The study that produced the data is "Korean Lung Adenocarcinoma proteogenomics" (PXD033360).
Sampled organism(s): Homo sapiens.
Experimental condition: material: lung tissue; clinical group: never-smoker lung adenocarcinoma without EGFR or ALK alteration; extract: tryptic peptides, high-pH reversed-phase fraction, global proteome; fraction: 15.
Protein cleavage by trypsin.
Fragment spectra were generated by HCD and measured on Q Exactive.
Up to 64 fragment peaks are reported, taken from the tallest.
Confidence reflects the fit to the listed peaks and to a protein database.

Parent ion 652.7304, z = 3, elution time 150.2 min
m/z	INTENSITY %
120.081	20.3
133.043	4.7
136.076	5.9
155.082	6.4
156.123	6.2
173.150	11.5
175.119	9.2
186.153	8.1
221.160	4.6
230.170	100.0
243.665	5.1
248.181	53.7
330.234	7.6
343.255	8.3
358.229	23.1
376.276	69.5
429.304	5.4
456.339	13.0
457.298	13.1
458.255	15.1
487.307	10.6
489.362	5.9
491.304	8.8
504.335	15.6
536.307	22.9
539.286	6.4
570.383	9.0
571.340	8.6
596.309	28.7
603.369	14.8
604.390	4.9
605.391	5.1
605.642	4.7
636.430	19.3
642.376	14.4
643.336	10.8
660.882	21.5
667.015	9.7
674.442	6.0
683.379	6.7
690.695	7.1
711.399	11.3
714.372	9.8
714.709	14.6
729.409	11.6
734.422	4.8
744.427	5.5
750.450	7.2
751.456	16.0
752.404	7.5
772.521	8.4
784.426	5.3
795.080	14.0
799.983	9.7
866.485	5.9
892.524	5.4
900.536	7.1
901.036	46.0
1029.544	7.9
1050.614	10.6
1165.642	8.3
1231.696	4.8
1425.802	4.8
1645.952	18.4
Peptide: (tmt)-QVLK(tmt)YDDFLK(tmt) (99%)
Mods: a TMT 6/10/11-plex tag on the N-terminus, a TMT 6/10/11-plex tag on K4 and a TMT 6/10/11-plex tag on K10; Chemical formula: C84[13C]12H153N16[15N]3O23; Theoretical neutral mass: 1955.1700 Da; Explained intensity: 42%; Bonds covered: 9 of 9; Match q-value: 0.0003; Protein: Rho GTPase-activating protein 1 (ARHGAP1, Q07960); Location: 209-218; Residues the ladder does not order: none
Ions assigned: whole tag 230.17 | y1 376.28 | b1 358.23 | b7++ 660.88 | Imm-F 120.08 | y3 636.43 | y4 751.46 | b6++ 603.37 | b2 457.30 | y9++ 799.98 | b3 570.38 | y6 1029.54 | a1 330.23 | y8++ 750.45 | Imm-Y 136.08 | y2 489.36 | y5 866.49 | a2 429.30 | b8++ 734.42